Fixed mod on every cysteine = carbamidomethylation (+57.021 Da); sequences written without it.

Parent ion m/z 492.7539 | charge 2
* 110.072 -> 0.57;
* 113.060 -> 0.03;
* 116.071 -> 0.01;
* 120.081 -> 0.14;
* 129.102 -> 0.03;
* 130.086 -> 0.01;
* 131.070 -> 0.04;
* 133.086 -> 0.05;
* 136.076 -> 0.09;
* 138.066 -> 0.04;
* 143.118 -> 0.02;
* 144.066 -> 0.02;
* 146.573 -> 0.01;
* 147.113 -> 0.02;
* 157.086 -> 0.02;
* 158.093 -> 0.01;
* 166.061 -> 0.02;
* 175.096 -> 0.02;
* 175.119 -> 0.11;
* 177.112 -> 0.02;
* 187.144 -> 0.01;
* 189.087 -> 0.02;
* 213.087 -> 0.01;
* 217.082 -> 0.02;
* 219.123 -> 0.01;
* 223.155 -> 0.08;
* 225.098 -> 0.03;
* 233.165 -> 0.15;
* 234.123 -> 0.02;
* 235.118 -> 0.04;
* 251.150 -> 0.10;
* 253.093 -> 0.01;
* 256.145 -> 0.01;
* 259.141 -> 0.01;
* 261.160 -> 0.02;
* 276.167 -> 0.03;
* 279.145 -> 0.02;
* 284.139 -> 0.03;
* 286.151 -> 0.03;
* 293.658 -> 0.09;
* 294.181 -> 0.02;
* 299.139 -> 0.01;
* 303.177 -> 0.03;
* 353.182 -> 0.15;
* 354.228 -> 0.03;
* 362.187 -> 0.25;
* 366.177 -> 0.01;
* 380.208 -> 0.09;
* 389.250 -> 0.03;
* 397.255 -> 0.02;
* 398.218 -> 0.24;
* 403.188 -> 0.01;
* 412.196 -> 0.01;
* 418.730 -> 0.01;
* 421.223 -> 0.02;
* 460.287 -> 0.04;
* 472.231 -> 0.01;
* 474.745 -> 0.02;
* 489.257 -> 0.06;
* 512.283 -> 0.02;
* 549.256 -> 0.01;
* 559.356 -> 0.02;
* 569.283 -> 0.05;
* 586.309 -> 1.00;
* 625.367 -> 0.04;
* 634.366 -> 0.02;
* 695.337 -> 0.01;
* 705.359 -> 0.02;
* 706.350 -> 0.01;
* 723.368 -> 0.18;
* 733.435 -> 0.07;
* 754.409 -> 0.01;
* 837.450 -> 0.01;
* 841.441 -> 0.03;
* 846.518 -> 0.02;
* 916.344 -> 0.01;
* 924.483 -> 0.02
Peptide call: [Acetyl]-TSEIDHLK
Conf.: 0.99
Formula: C42H69N11O16 | Calculated monoisotopic mass: 983.4924 Da | Share of listed intensity explained: 17% | Bond coverage: 6 of 7 | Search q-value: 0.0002 | Species: Phaffia rhodozyma | Precursor neutral mass: 983.493 Da
Fragment assignments: 110.072 is Imm-H, 116.071 is a_1, 129.102 is y_1-H2O, 130.086 is y_1-NH3, 144.066 is b_1, 147.113 is y_1, 213.087 is b_2-H2O, 397.255 is y_3, 421.223 is y_7²⁺, 512.283 is y_4, 625.367 is y_5, 754.409 is y_6, 841.441 is y_7
Probably co-isolated: FLHPWQR (2+), giving 175.119 is y_1, 261.160 is b_2, 303.177 is y_2, 398.218 is b_3, 489.257 is y_3, 586.309 is y_4, 723.368 is y_5

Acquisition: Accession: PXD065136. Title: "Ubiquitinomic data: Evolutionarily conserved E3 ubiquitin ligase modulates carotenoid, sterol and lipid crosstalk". The sample was obtained from Phaffia rhodozyma. The sample: strain: CBS 6938; genotype: wild type; material: cells; time: 12 h culture; extract: K-ε-GG ubiquitin remnant peptide enrichment. Proteins were subjected to digestion with trypsin. The spectra come from Q Exactive HF-X, and fragmentation was by HCD.